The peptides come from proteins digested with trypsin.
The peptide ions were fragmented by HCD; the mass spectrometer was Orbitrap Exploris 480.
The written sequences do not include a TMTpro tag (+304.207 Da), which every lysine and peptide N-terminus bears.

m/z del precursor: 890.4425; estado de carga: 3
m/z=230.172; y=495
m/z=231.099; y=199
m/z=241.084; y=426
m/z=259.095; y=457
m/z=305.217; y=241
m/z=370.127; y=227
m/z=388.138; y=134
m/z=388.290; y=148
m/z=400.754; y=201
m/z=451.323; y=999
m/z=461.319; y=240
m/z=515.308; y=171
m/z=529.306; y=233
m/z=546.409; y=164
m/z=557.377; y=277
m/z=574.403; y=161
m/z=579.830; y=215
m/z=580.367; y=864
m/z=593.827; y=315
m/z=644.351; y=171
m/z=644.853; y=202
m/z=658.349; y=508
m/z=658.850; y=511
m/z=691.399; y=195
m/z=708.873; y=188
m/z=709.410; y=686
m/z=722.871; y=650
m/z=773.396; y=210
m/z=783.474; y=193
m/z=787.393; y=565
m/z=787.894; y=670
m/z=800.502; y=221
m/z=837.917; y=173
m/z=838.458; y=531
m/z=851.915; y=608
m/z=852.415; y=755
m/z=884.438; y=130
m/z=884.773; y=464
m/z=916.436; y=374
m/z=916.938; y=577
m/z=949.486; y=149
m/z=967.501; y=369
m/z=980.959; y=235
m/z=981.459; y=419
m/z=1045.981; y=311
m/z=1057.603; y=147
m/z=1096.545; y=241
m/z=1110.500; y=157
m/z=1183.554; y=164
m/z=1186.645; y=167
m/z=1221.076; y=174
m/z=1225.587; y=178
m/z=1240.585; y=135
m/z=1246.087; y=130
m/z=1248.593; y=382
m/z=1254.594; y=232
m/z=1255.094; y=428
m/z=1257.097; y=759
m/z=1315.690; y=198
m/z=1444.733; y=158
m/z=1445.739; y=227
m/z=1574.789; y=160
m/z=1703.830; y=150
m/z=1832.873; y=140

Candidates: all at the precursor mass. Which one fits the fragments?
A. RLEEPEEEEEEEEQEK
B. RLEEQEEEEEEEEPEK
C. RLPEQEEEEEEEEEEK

C, RLPEQEEEEEEEEEEK. How many b and y ions match? 8 for A, 4 for B and 23 for C.

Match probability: 99%
Assigned peaks: 451.323 (y1) | 580.367 (y2) | 852.415 (b11 2+ M+1) | 709.410 (y3) | 787.894 (b10 2+ M+1) | 722.871 (b9 2+) | 851.915 (b11 2+) | 916.938 (b12 2+ M+1) | 787.393 (b10 2+) | 838.458 (y4) | 658.850 (b8 2+ M+1) | 658.349 (b8 2+) | 884.773 (parent-NH3 3+) | 259.095 (int EE) | 241.084 (int EE-H2O) | 981.459 (b13 2+ M+1) | 916.436 (b12 2+) | 967.501 (y5) | 593.827 (b7 2+) | 557.377 (b2-NH3) | 305.217 (intact tag) | 1096.545 (y6) | 461.319 (b1) | 980.959 (b13 2+) | 529.306 (b6 2+) | 370.127 (int EEE-H2O) | 1445.739 (b9 M+1) | 800.502 (b4) | 400.754 (b4 2+) | 231.099 (int EE-CO) | 1315.690 (b8) | 691.399 (y3-H2O) | 783.474 (b4-NH3) | 1225.587 (y7) | 1186.645 (b7) | 546.409 (a2) | 574.403 (b2) | 1444.733 (b9) | 949.486 (y5-H2O) | 1057.603 (b6) | 388.138 (int EEE) | 884.438 (parent-H2O 3+)